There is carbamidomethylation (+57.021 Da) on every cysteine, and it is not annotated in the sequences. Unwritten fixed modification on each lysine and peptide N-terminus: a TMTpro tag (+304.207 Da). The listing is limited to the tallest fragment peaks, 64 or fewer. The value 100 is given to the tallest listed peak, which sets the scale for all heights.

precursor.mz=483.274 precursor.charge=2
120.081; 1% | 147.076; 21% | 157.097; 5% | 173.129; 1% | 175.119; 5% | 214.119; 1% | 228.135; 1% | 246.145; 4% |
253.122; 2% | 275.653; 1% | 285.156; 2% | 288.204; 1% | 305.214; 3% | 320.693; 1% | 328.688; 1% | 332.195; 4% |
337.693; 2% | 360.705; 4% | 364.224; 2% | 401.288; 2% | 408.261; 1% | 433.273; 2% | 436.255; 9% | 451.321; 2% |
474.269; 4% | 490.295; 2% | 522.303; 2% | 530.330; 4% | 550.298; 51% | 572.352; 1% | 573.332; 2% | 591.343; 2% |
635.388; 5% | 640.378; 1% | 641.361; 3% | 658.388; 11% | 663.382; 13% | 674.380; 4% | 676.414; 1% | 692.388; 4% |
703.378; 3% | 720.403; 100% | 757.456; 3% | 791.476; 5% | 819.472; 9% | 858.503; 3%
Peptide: MNLGVGA (confidence 0.95)
Modifications: only the fixed ones
Theoretical neutral mass: 964.5336 Da
Matched intensity: 77%
From protein: Aspartate aminotransferase, mitochondrial (Got2, P05202)
Location: 60-66
Observed mass: 964.533 Da
Specificity: one end was not made by the enzyme
Peak assignments:
mz,ion
147.076,y(2)
157.097,internal-GV
214.119,internal-GVG
228.135,y(3)-18
246.145,y(3)
285.156,y(4)-18
305.214,cleaved tag
408.261,a(1)
436.255,b(1)
474.269,p-18^2
522.303,a(2)
550.298,b(2)
635.388,a(3)
663.382,b(3)
703.378,b(4)-17
720.403,b(4)
791.476,a(5)
819.472,b(5)

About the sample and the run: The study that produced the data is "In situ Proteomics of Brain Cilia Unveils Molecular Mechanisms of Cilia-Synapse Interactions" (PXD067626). This sample is of Mus musculus origin. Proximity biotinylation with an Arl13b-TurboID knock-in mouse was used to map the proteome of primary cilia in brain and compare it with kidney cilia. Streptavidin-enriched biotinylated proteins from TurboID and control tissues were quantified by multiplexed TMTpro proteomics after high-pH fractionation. Recorded for this sample: extract: streptavidin-enriched biotinylated proteins; fraction: fraction 6. Cleaved with trypsin. Precursor fragmentation: HCD.